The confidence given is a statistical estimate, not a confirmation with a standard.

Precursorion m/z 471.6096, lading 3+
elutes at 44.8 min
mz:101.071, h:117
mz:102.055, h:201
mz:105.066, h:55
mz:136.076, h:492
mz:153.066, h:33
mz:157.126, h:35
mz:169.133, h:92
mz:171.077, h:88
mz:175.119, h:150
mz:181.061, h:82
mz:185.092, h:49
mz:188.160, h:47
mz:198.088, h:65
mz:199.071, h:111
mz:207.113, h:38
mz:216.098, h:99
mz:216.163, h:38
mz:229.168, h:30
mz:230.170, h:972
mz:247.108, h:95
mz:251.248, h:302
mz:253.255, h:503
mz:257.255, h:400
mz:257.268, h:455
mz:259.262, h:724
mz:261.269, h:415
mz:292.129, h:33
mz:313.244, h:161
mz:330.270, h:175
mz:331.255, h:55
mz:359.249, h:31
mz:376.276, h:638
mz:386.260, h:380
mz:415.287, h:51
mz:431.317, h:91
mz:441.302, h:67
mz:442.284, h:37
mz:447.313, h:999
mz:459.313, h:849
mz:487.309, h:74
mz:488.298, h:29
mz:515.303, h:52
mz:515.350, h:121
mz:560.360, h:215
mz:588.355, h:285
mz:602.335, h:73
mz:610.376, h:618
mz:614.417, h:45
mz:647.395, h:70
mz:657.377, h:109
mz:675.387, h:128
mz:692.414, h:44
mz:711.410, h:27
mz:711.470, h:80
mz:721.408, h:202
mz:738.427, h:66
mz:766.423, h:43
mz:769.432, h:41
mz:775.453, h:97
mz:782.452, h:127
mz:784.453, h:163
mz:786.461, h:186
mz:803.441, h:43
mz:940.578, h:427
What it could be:
  TK[TMT6plex]ESQYAK[TMT6plex], confident, 99%
Chemical formula: C57[13C]8H107N13[15N]2O19
Calculated mass: 1411.8077 Da
Explained intensity: 50%
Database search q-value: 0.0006
Source protein: Dolichyl-diphosphooligosaccharide--protein glycosyltransferase subunit 2 (MGAL_10B046486, A0A8B6DX16)
Taxon: Mytilus galloprovincialis
Neutral mass: 1411.807 Da
Peak identities: 101.071 immonium Q | 102.055 immonium E | 136.076 immonium Y | 230.170 tag ion | 359.249 y1-NH3 | 376.276 y1 | 431.317 a2 | 441.302 b2-H2O | 442.284 b2-NH3 | 447.313 y2 | 459.313 b2 | 560.360 a3 | 588.355 b3 | 610.376 y3 | 647.395 a4 | 657.377 b4-H2O | 675.387 b4 | 721.408 y4-NH3 | 738.427 y4 | 775.453 a5 | 803.441 b5

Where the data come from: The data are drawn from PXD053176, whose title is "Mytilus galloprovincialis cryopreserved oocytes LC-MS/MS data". Taxonomy: Mytilus galloprovincialis. The protein sample was treated with trypsin for digestion. Mass spectrometer used: LTQ Orbitrap Elite.